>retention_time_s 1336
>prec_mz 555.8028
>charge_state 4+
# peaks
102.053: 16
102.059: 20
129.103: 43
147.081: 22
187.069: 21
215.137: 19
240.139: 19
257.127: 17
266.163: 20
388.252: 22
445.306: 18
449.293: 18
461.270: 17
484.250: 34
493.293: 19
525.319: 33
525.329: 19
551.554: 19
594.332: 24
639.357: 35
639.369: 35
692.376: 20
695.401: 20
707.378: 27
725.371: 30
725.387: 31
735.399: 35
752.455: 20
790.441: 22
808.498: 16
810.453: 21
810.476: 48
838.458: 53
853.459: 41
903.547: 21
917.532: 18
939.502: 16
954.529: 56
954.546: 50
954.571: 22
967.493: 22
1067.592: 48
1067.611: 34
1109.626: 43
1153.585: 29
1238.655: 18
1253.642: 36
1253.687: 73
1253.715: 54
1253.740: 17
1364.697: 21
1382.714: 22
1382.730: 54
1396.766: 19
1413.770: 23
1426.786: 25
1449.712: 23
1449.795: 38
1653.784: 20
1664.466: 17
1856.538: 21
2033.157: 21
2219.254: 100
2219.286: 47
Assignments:
388.252: y3 +KLQ
525.319: y4 +H
639.357: y5 +N
752.455: y6 +L
954.529: y8 +TT
1067.611: y9 +I
1253.687: y11 +GE
1382.730: y12 +E
240.139: b2 +[-17.0265]-QK
725.387: b6
838.458: b7 +L
967.493: b8 +E
484.250: b8^2
1153.585: b10 +GE
1364.697: y12-18
449.293: b4-18
707.378: b6-18
810.476: a7
551.554: p-17^4
Hits:
1) [-17.0265]-QKKVEELEGEITTLNHKLQ (secure, 99%)
Precursor error: +1.0 ppm
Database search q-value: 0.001
Organism: Homo sapiens
Stretches of unproven order: Q1-K2, K3-E6, G9-E10, K17-Q19

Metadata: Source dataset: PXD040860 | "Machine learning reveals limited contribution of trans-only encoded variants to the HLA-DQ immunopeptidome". The sample is from Homo sapiens. Sample details: run type: fraction series; strain: IHW09093; material: HLA-homozygous B lymphoblastoid cells; medium: RPMI with 15% fetal bovine serum and sodium pyruvate; extract: HLA-DQ-bound peptides (SPVL3 antibody affinity eluate); fraction: RP-HPLC fraction 23. The samples were not digested with a protease. The mass spectrometer used for acquisition was TripleTOF 5600.